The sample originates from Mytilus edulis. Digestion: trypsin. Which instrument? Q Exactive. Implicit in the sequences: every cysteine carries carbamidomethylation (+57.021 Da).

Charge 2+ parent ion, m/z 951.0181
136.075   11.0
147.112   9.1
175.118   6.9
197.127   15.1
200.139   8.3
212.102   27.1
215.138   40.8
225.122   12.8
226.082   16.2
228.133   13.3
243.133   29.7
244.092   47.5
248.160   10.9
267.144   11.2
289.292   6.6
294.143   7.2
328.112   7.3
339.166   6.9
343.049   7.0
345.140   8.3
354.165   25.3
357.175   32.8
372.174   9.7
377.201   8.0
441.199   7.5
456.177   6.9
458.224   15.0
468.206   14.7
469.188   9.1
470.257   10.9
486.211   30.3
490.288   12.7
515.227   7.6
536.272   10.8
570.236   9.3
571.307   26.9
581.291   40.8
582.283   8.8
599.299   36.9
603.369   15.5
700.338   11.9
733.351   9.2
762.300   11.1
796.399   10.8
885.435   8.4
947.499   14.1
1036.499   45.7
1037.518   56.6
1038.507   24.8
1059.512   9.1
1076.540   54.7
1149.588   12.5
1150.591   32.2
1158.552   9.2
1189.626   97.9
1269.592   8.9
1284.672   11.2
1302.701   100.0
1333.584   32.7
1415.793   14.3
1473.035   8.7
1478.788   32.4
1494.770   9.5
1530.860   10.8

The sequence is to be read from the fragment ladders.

Charge 2+ and m/z 951.0181 put the neutral mass of the precursor at 1900.022 Da.

y series, reading in from the C-terminus, initial value water plus a proton (19.018):
y1 147.112: +128.094 = K
y2 248.160: +101.048 = T
y3 377.201: +129.041 = E
y4 490.288: +113.087 = L/I
y5 603.369: +113.081 = L/I
y? 947.499: +344.130 = a stretch that the mass alone does not identify
y? 1076.540: +129.041 = E
y? 1189.626: +113.086 = L/I
y? 1302.701: +113.075 = L/I
y? 1415.793: +113.092 = L/I
Beyond the last y ion, up to the whole peptide (MH+): 485.24 = a stretch that the mass alone does not identify

Stepping through the b ions from the N-terminus, beginning from a proton (1.007):
b2 243.133: +242.126 = possibly E + L/I, or K + N (order not shown)
b3 372.174: +129.041 = E
b4 486.211: +114.037 = N
b5 599.299: +113.088 = L/I

Partial sequence: [242.126 Da]ENLLLE[344.130 Da]LLETK. Any L could be I.

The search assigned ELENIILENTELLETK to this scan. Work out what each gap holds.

242.126 = EL (calculated 242.127)
344.130 = NTE (calculated 344.133)
The whole peptide comes to 1900.004 Da, against 1900.022 measured.

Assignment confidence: good
Fragment assignments:
y1	147.112
y2	248.160
y3	377.201
y4	490.288
y5	603.369
y8	947.499
y9	1076.540
y10	1189.626
y11	1302.701
y12	1415.793
b2	243.133
b3	372.174
b4	486.211
b5	599.299
y9-NH3	1059.512
b2-H2O	225.122
b3-H2O	354.165
b4-H2O	468.206
b4-NH3	469.188
b5-H2O	581.291
a2	215.138
a4	458.224
a5	571.307
internal NI-CO	200.139
internal EN-H2O	226.082
internal NI	228.133
internal EN	244.092
internal LEN-H2O	339.166
internal ENT	345.140
internal LEN	357.175
internal LENI	470.257